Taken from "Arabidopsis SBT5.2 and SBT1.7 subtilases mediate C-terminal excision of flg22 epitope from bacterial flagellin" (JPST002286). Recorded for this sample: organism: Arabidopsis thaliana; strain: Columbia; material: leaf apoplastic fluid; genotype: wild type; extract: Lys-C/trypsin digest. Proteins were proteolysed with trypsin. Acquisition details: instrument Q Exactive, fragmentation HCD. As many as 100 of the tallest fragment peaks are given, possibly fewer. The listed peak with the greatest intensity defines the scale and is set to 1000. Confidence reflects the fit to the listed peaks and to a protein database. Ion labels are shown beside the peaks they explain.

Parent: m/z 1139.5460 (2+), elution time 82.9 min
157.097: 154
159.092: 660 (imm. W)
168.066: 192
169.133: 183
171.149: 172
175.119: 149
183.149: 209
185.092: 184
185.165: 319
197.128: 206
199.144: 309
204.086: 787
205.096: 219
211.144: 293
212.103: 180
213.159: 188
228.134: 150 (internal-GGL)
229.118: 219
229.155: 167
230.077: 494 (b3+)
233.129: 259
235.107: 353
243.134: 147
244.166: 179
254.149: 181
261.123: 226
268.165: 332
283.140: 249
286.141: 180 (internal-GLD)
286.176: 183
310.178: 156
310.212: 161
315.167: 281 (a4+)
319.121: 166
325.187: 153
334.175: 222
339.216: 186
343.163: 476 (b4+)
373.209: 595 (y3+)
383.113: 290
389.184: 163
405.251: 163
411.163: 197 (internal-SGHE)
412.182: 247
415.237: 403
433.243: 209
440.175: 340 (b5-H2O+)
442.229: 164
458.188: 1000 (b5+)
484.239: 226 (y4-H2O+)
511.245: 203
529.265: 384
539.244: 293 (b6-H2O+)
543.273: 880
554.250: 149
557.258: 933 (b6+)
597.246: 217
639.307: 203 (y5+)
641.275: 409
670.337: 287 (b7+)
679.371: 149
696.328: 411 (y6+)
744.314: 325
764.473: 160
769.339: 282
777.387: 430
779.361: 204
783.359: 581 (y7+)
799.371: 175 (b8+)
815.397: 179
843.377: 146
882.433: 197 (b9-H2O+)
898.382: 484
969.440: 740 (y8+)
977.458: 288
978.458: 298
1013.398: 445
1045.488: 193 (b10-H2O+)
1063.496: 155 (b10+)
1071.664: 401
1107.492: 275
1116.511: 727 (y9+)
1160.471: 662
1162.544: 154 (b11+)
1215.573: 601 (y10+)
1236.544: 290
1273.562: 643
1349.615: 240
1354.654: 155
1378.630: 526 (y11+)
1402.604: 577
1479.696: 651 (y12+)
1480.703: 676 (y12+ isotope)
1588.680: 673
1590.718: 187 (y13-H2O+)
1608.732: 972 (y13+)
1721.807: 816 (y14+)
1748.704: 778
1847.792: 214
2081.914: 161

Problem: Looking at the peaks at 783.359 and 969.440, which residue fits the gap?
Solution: The step is 186.081; tryptophan (W) has residue mass 186.079 and matches it.

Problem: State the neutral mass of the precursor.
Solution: The calculation (m/z − 1.00728) × 2 returns 2277.077 Da.

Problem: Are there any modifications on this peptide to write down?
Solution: None.

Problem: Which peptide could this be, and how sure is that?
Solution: DGGLDVIETYVFWSGHEPEK - very likely, 90%

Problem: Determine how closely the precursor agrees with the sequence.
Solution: The theoretical m/z is 1139.5368, which gives an error of +8.1 ppm.